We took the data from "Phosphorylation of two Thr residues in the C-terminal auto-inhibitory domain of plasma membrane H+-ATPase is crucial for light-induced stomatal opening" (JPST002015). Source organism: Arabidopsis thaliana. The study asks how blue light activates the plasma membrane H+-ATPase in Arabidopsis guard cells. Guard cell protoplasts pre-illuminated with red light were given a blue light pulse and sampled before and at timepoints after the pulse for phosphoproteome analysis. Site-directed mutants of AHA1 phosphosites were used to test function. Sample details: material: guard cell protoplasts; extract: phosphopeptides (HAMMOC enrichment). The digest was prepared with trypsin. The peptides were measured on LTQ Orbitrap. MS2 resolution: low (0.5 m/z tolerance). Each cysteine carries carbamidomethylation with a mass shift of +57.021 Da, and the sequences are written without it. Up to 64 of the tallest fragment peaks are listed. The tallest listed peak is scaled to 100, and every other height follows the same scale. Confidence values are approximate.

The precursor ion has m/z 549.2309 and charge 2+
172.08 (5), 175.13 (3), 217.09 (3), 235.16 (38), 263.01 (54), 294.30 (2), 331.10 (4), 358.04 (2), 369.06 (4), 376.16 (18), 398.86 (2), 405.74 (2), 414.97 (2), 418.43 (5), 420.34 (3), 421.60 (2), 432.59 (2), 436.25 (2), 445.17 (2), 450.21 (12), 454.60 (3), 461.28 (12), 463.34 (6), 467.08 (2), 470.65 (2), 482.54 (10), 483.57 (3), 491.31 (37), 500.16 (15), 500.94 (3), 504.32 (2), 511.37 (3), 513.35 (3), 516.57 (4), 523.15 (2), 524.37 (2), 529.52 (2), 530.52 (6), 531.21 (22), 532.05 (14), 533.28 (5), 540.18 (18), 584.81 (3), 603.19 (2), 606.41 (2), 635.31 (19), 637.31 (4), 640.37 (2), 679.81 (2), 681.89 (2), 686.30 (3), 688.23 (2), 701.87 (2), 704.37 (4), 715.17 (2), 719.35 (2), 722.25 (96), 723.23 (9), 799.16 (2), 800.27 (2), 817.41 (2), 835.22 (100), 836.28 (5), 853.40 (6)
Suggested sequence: DFLSSSS(+79.97)FK
Conf.: probable, 95%
Also possible: none
PTMs: phosphorylation on S7; Bond coverage: 4 of 8; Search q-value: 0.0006; Observed mass: 1096.447 Da; Stretches of unproven order: D1-F2, S7-K9
Fragment ions: 461.28 is y3; 635.31 is y5; 722.25 is y6; 835.22 is y7; 263.01 is b2; 376.16 is b3; 463.34 is b4; 637.31 is b6; 450.21 is y4-H3PO4; 531.21 is y4-NH3; 817.41 is y7-H2O; 358.04 is b3-H2O; 445.17 is b4-H2O; 853.40 is b8-H3PO4; 235.16 is a2; 500.16 is precursor-H3PO4²⁺; 540.18 is precursor-H2O²⁺; 723.23 is y6 isotope; 836.28 is y7 isotope